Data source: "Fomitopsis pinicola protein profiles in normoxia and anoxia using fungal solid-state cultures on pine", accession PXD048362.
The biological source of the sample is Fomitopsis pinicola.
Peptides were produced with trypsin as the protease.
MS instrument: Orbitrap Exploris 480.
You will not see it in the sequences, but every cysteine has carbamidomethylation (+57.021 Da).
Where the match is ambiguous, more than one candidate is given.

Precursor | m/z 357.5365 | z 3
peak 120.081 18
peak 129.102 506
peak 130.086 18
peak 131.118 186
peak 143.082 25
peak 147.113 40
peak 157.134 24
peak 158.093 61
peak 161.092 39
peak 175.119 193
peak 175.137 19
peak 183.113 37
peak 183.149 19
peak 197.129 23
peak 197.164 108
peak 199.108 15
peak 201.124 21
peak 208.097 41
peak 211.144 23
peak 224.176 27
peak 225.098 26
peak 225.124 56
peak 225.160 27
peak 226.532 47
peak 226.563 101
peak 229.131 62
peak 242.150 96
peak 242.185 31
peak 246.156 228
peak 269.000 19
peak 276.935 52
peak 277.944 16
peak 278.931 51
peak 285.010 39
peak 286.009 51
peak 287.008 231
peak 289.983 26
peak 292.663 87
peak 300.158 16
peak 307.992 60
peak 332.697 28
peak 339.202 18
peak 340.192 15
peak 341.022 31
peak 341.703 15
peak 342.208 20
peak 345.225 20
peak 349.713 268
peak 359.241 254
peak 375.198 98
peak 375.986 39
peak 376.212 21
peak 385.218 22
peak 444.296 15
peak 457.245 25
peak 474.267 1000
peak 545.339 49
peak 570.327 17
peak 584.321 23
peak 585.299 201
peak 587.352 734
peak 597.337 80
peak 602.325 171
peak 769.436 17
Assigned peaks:
m/z 175.119: y1
m/z 246.156: y2
m/z 345.225: y3
m/z 444.296: y4
m/z 545.339: y5
m/z 341.703: y6^2+
m/z 769.436: y7
m/z 385.218: y7^2+
m/z 158.093: y1-NH3
m/z 229.131: y2-NH3
m/z 332.697: y6-H2O^2+
m/z 376.212: y7-H2O^2+
m/z 161.092: a2
Candidates:
  STLSHTVVAR	90%
Mods: none
Theoretical neutral mass: 1069.5880 Da
Error: -0.3 ppm
Precursor neutral mass: 1069.588 Da
Order not shown by the fragments: S1-L3